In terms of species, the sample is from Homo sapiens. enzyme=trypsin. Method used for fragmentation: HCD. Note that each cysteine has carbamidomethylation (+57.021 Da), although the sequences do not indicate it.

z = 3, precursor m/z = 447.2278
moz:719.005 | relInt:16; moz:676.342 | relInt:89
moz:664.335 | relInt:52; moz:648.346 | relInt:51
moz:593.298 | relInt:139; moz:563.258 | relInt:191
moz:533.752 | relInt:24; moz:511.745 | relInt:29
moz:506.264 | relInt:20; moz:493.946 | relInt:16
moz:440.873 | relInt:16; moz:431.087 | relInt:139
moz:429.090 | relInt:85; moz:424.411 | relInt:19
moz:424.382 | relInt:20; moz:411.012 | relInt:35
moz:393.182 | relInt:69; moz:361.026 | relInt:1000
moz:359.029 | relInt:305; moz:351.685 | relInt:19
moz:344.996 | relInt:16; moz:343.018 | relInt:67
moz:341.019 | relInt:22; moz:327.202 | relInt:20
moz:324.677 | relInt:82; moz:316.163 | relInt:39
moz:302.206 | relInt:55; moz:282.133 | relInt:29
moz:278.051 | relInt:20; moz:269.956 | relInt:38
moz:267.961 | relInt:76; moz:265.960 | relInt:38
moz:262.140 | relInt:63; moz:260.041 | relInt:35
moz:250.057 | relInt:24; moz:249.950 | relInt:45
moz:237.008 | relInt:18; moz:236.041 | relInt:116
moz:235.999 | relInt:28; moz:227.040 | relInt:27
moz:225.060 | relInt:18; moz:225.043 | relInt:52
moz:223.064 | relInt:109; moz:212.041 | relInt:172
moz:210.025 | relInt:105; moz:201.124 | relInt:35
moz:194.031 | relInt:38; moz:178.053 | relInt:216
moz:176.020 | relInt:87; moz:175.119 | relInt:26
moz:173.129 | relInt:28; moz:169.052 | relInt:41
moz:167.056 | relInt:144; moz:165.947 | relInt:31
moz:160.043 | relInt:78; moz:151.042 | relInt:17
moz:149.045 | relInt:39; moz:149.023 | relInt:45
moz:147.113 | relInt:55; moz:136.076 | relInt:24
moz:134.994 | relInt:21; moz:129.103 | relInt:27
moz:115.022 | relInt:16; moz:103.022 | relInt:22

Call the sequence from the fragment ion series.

The precursor appears at m/z 447.2278 with charge 3+; its neutral mass is 1338.662 Da.

y series from the C-terminal end, starting value H2O + H+ (19.018):
y1 147.113: +128.095 = K
y2 262.140: +115.027 = D
y3 393.182: +131.042 = M
y4 506.264: +113.082 = L/I
y5 593.298: +87.034 = S
y6 664.335: +71.037 = A
Intact peptide (MH+) less the final y ion: 675.33 = residues left unassigned

b ladder as read from the N-terminus, with a proton (1.007) as the base:
b? 563.258: +562.251 = residues left unassigned
b? 676.342: +113.084 = L/I

Partial sequence: <gap 562.251>LASLMDK. L is written for L/I.

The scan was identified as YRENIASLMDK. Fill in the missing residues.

562.251 Da is YREN, whose residues add up to 562.250.
The peptide's calculated mass is 1338.660 Da.

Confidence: confident
Annotation: 563.258 (b4) | 593.298 (y5) | 676.342 (b5) | 393.182 (y3) | 262.140 (y2) | 147.113 (y1) | 664.335 (y6) | 648.346 (a5) | 282.133 (b4 2+) | 129.103 (y1-H2O) | 136.076 (imm. Y) | 506.264 (y4)